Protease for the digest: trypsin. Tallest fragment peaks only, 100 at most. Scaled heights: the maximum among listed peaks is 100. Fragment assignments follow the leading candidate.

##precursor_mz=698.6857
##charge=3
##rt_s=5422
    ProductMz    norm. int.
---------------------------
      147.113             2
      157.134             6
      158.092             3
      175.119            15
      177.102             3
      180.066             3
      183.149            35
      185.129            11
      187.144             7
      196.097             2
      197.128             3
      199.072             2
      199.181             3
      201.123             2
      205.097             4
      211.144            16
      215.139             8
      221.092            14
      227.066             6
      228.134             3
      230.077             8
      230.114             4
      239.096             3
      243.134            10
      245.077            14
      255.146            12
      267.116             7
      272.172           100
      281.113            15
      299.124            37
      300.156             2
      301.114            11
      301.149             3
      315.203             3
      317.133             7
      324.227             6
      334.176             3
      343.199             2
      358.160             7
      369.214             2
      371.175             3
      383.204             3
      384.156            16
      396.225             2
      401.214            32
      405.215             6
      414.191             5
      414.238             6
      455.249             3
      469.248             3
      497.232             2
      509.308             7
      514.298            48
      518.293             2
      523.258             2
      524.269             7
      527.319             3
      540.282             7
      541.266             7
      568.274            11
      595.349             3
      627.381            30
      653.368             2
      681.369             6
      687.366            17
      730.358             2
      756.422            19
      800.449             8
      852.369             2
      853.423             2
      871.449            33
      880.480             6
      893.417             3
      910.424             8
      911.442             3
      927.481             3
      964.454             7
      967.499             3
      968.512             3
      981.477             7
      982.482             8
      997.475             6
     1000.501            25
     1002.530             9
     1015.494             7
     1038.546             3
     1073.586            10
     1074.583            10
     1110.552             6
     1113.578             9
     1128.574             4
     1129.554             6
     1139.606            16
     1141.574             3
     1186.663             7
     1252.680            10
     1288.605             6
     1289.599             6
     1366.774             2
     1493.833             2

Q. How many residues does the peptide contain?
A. The peptide is 18 residues long.

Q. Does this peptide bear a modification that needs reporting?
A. No modifications to list.

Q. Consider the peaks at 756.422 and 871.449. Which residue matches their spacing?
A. A gap of 115.027 fits aspartate (D), residue mass 115.027.

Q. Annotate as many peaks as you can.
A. 175.119 is y1 +R; 272.172 is y2 +P; 401.214 is y3 +E; 514.298 is y4 +I; 627.381 is y5 +L; 756.422 is y6 +E; 871.449 is y7 +D; 1000.501 is y8 +E; 1113.578 is y9 +L; 221.092 is b2 +YG; 384.156 is b3 +Y; 497.232 is b4 +L; 568.274 is b5 +A; 681.369 is b6 +L; 910.424 is b8 +ND; 981.477 is b9 +A; 158.092 is y1-NH3; 255.146 is y2-NH3; 383.204 is y3-H2O; 982.482 is y8-H2O; 893.417 is b8-NH3; 964.454 is b9-NH3; 469.248 is a4; 540.282 is a5; 653.368 is a6; 157.134 is int(LA-CO); 185.129 is int(LA); 215.139 is int(LE-CO); 227.066 is int(ED-H2O); 228.134 is int(LN); 230.077 is int(ND); 243.134 is int(LE); 245.077 is int(ED); 300.156 is int(DAL); 301.114 is int(NDA); 334.176 is int(GYL); 358.160 is int(LED); 405.215 is int(GYLA); 911.442 is b8 iso1

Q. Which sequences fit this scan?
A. YGYLALNDALEDELIEPR
Confidence: very strong

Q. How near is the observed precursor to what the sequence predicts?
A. m/z calculated: 698.6845. Resulting error: +1.7 ppm.

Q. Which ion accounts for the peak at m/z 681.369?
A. Peak m/z 681.369 -> b6: the first 6 residues (YGYLAL), charge 1+.

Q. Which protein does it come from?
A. Cytochrome c oxidase, cbb3-type, CcoQ subunit (F7218_00035, A0A2T6RSQ6, Helicobacter pylori), residues 44 to 61 (other genes whose proteins hold it: 23).

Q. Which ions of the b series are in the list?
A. b2, b3, b4, b5, b6, b8 and b9.